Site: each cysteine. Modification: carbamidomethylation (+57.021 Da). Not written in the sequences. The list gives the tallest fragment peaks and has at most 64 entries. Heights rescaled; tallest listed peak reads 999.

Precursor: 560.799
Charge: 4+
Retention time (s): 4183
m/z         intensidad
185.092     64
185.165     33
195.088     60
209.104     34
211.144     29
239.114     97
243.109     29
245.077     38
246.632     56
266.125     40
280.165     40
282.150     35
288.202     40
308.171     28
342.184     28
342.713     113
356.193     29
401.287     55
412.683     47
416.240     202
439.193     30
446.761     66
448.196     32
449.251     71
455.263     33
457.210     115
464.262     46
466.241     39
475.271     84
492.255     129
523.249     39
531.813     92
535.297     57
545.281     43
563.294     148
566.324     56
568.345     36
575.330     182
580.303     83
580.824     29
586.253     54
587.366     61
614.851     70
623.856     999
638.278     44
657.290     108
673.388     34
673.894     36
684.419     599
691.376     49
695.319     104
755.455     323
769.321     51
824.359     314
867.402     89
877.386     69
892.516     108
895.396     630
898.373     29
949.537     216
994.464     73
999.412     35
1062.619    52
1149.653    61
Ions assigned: {"y2 +LR": 288.202, "y3 +I": 401.287, "y4 +W": 587.366, "y5 +P": 684.419, "y5++": 342.713, "y6 +A": 755.455, "y7 +H": 892.516, "y7++": 446.761, "y8 +G": 949.537, "y8++": 475.271, "y9 +L": 1062.619, "y9++": 531.813, "y10 +S": 1149.653, "y10++": 575.330, "y11++ +P": 623.856, "y11+++": 416.240, "y12++ +V": 673.388, "b2 +TH": 239.114, "b4 +PL": 449.251, "b6 +MD": 695.319, "b7 +E": 824.359, "b7++": 412.683, "b8 +A": 895.396, "b9 +V": 994.464, "y10-H2O++": 566.324, "y11-H2O++": 614.851, "b8-H2O": 877.386, "b8-H2O++": 439.193, "a3": 308.171, "a8": 867.402, "int(PS)": 185.092, "int(GH)": 195.088, "int(HA)": 209.104, "int(PL)": 211.144, "int(DE)": 245.077, "int(GHA)": 266.125, "int(PLM)": 342.184, "int(PLMD)": 457.210, "int(PSLGH)": 492.255, "int(PSLGHA)": 563.294, "int(PLMDE)": 586.253, "int(PLMDEA)": 657.290, "y12++ M+1": 673.894}
Putative peptide: THPLMDEAVPSLGHAPWILR [0.99]
Chemical formula: C102H158N28O27S
Calculated mass: 2239.1572 Da
Explained intensity: 87%
Source protein: Semaphorin-6B (SEMA6B, Q9H3T3)
Location: 401-420
Observed mass: 2239.167 Da

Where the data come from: The sample material stems from Homo sapiens. Experimental condition: material: exosomes (extracellular vesicles) from AML blasts; clinical group: acute myeloid leukemia; method: LC-MS/MS, Q Exactive. The proteins underwent trypsin digestion. For these spectra the fragmentation method was HCD.